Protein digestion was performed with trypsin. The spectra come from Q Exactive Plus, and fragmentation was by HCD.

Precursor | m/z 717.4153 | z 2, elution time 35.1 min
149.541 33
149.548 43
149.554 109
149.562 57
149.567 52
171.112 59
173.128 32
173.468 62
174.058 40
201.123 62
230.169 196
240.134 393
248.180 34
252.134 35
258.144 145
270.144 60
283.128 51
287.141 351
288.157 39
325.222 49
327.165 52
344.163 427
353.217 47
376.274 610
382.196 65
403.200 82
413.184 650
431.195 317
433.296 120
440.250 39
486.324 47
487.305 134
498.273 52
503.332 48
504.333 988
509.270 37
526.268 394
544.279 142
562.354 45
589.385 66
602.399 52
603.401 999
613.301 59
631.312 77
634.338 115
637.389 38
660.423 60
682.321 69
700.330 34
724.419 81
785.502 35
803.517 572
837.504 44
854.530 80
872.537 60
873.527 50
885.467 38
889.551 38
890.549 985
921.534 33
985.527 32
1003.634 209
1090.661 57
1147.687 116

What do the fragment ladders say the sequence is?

Precursor m/z 717.4153 at 2+ works out to 1432.816 Da neutral mass.

y series (read from the C-terminus; start 19.018, water plus a proton):
y1 376.274: +357.256 = K(+229.16)
y2 504.333: +128.059 = Q
y3 603.401: +99.068 = V
y5 803.517: +200.116 = maybe L/I + S, or T + V; order not shown
y6 890.549: +87.032 = S
y7 1003.634: +113.085 = L/I
y8 1090.661: +87.027 = S
y9 1147.687: +57.026 = G
What remains between the final y ion and the whole peptide (MH+)? 286.14 = a gap of unknown composition

The b-ion series, read from the N-terminus, with a start of 1.007 (one proton):
b1 174.058: +173.051 = M with the terminal +42.01
b2 287.141: +113.083 = L/I
b3 344.163: +57.022 = G
b4 431.195: +87.032 = S
b5 544.279: +113.084 = L/I
b6 631.312: +87.033 = S

What the steps support is (+42.01)-MLGSLS(200.116 Da)VQK(+229.16); they leave the rest open. Read L as L or I.

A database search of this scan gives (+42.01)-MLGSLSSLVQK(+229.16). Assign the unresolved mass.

200.116 = SL (calculated 200.116)
The whole peptide comes to 1432.816 Da, against 1432.816 measured.

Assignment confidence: firm, 99%
Interpreted peaks:
ion	m/z
y3	603.40
y2	504.33
y6	890.55
b4-18	413.18
y1	376.27
y5	803.52
b3	344.16
b5-18	526.27
int(LGS-18)	240.13
b2	287.14
b4	431.20
y7	1003.63
whole tag	230.17
int(LGS)	258.14
b5	544.28
y2-17	487.31
y9	1147.69
a4	403.20
b6	631.31
int(SL)	201.12
y6-18	872.54
int(SLS-18)	270.14
int(LG)	171.11
b6-18	613.30
y8	1090.66
y6-17	873.53
y2-18	486.32
b1	174.06
int(SLS)	288.16
y5-18	785.50
b7-18	700.33
int(SL-28)	173.13
Probable co-eluting peptide: (+229.16)-EAGFPPGVVNIISGFGK(+229.16) (3+), giving y2 433.30, b4 634.34, y4 637.39, y5 724.42, y6 837.50, b7 885.47